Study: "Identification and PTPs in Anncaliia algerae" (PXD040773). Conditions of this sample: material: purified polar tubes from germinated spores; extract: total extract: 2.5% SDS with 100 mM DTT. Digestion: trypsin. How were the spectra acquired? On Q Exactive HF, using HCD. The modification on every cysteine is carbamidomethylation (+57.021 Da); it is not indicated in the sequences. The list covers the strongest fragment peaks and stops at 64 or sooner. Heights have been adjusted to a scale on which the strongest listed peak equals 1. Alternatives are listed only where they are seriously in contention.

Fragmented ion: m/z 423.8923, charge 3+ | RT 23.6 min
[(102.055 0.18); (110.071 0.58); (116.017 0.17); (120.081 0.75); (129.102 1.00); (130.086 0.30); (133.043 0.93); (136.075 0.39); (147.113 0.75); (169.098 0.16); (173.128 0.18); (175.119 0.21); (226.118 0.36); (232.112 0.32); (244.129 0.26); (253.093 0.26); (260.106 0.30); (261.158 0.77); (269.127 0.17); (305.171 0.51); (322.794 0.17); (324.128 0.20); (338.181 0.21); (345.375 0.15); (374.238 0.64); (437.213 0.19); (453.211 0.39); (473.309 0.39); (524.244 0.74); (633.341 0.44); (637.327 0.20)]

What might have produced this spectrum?
  SIHDALCVLNK: confident, 99%

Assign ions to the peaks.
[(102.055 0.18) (?); (110.071 0.58) (imm H); (116.017 0.17) (?); (120.081 0.75) (?); (129.102 1.00) (y1-H2O); (130.086 0.30) (y1-NH3); (133.043 0.93) (imm C(cam)); (136.075 0.39) (?); (147.113 0.75) (y1); (169.098 0.16) (?); (173.128 0.18) (a2); (175.119 0.21) (?); (226.118 0.36) (?); (232.112 0.32) (internal CV-CO); (244.129 0.26) (y2-NH3); (253.093 0.26) (internal HD); (260.106 0.30) (internal CV); (261.158 0.77) (y2); (269.127 0.17) (?); (305.171 0.51) (?); (322.794 0.17) (?); (324.128 0.20) (internal HDA); (338.181 0.21) (b3); (345.375 0.15) (?); (374.238 0.64) (y3); (437.213 0.19) (internal IHDA); (453.211 0.39) (b4); (473.309 0.39) (y4); (524.244 0.74) (b5); (633.341 0.44) (y5); (637.327 0.20) (b6)]

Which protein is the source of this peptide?
Uncharacterized protein (H312_00333, A0A059F525), residues 370 to 380.

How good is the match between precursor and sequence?
Calculated m/z 423.8922 implies an error of +0.3 ppm.

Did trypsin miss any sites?
Zero missed sites.

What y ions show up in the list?
y1, y2, y3, y4 and y5.